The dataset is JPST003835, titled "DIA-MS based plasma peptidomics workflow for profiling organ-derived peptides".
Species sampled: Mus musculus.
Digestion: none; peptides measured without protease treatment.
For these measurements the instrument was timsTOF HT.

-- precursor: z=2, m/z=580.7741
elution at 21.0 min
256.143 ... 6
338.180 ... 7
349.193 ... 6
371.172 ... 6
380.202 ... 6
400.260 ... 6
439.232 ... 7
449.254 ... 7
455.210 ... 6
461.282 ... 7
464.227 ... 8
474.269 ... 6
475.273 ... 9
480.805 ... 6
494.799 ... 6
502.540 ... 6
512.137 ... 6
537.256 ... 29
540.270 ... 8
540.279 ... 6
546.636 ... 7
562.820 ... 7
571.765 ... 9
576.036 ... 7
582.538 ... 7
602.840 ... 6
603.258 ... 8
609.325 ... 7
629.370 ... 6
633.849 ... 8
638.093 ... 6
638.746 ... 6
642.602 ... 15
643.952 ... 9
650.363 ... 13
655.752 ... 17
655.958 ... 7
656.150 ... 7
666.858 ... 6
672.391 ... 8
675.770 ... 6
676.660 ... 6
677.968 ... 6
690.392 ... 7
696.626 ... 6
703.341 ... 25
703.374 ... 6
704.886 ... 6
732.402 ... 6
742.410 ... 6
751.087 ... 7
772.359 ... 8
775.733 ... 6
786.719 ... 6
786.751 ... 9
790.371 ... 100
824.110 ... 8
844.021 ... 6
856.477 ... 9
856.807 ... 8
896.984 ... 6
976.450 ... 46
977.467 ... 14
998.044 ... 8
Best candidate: SPWSYTTYR
Reliability: confident
Lower-ranked matches: n/a
Mods: none; Precursor error: +3.3 ppm; Share of listed intensity explained: 39%; Backbone bonds with an ion: 7 of 8; Stretches of unproven order: Y8-R9
Peak labels: [(338.180, "y2"), (371.172, "b3"), (439.232, "y3"), (537.256, "y8²⁺"), (540.279, "y4"), (571.765, "prec-H2O²⁺"), (603.258, "b5-H2O"), (703.341, "y5"), (772.359, "y6-H2O"), (790.371, "y6"), (976.450, "y7")]